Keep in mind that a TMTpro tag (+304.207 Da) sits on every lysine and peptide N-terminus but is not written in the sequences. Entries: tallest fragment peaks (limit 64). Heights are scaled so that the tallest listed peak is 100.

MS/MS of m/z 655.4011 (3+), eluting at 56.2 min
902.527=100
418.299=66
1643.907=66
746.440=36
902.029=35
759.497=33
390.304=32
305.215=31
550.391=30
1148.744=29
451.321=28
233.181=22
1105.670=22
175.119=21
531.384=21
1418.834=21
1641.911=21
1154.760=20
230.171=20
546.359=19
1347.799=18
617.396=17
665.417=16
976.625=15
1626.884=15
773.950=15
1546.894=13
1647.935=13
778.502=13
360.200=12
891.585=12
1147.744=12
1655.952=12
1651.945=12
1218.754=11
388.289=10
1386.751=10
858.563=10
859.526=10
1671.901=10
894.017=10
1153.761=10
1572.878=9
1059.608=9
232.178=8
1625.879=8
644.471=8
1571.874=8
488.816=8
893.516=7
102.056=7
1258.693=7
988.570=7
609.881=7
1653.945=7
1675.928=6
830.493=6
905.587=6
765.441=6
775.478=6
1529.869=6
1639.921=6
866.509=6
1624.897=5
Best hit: LQAEIEALKGQR - high
Chemical formula: C74[13C]14H152N20[15N]4O25
Mass error: +5.2 ppm
Cleavages seen: 9 of 11
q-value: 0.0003
Taxon: Mus musculus
Ions assigned:
102.056,immonium E
175.119,y1
305.215,cleaved tag
360.200,y3
390.304,a1
418.299,b1
488.816,y6++
546.359,b2
609.881,y8++
617.396,b3
746.440,b4
765.441,y11-NH3++
773.950,y11++
775.478,y4-NH3
859.526,b5
905.587,y5
976.625,y6
988.570,b6
1059.608,b7
1105.670,y7
1218.754,y8
1347.799,y9
1418.834,y10
1529.869,y11-NH3
1546.894,y11

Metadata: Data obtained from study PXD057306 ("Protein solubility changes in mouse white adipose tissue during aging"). This sample is of Mus musculus origin. Cleavage enzyme: trypsin. The spectra come from Q Exactive HF, and fragmentation was by HCD.